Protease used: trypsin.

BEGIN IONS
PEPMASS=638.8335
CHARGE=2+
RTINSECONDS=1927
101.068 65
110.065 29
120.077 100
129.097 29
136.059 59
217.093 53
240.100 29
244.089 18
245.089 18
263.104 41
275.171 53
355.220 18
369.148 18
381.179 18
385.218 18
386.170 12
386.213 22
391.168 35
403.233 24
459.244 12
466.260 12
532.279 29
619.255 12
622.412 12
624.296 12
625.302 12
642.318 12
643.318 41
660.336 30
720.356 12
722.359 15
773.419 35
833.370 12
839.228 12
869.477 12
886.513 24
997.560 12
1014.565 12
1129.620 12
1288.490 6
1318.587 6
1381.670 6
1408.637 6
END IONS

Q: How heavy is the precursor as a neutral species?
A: By the relation M = (m/z − 1.00728) × 2, M is 1275.652 Da.

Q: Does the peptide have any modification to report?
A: No modification to report.

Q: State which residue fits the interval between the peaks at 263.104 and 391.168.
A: The spacing comes out at 128.064. That corresponds to glutamine (Q), residue mass 128.059.

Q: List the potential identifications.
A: FDQLLQEQGAK, near certain, 99%

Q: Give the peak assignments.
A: imm. Q at 101.068 | b(2)-H2O at 245.089 | b(2) at 263.104 | y(3) at 275.171 | y(4)-H2O at 385.218 | int. QEQ at 386.170 | y(4)-NH3 at 386.213 | b(3) at 391.168 | y(4) at 403.233 | y(5) at 532.279 | y(6)-H2O at 642.318 | y(6)-NH3 at 643.318 | y(6) at 660.336 | y(7) at 773.419 | y(8)-NH3 at 869.477 | y(8) at 886.513 | y(9) at 1014.565

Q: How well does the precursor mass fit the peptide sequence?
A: Theoretical m/z = 638.8302, thus error = +5.1 ppm.

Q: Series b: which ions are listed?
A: b2 and b3.